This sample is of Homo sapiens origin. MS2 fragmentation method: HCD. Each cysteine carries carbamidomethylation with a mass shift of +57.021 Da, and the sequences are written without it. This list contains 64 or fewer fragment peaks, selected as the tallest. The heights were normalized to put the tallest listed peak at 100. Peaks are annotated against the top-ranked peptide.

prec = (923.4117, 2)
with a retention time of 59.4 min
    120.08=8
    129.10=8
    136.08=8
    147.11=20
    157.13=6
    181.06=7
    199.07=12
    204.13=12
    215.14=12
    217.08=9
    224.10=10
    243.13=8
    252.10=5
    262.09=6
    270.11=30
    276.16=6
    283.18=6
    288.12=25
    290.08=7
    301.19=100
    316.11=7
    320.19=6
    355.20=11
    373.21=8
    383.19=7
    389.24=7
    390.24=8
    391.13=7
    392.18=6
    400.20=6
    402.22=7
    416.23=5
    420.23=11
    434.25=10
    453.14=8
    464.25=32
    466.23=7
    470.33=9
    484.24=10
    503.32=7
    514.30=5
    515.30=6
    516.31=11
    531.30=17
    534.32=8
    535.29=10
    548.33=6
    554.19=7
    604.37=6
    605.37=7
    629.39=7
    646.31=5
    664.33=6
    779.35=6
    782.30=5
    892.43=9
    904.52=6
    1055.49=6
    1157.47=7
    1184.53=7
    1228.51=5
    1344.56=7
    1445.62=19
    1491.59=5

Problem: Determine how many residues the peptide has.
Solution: The peptide has 16 residues.

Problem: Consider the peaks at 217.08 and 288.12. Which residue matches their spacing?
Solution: The residue matching the gap of 71.04 is alanine (A), residue mass 71.04.

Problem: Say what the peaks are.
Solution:
* 147.11 = y1
* 204.13 = y2
* 301.19 = y3
* 464.25 = y4
* 535.29 = y5
* 664.33 = y6
* 779.35 = y7
* 892.43 = y8
* 1344.56 = y11
* 1445.62 = y12
* 217.08 = b2
* 288.12 = b3
* 129.10 = y1-H2O
* 283.18 = y3-H2O
* 646.31 = y6-H2O
* 199.07 = b2-H2O
* 270.11 = b3-H2O
* 383.19 = b4-H2O
* 484.24 = b5-H2O
* 215.14 = internal IT
* 262.09 = internal TC
* 290.08 = internal CE
* 316.11 = internal DEA
* 373.21 = internal SAIT
* 391.13 = internal TCE
* 392.18 = internal YLD
* 453.14 = internal CEY
* 554.19 = internal TCEY
* 136.08 = immonium Y

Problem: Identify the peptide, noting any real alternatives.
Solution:
1. ESAITCEYLDEAYPGK	99%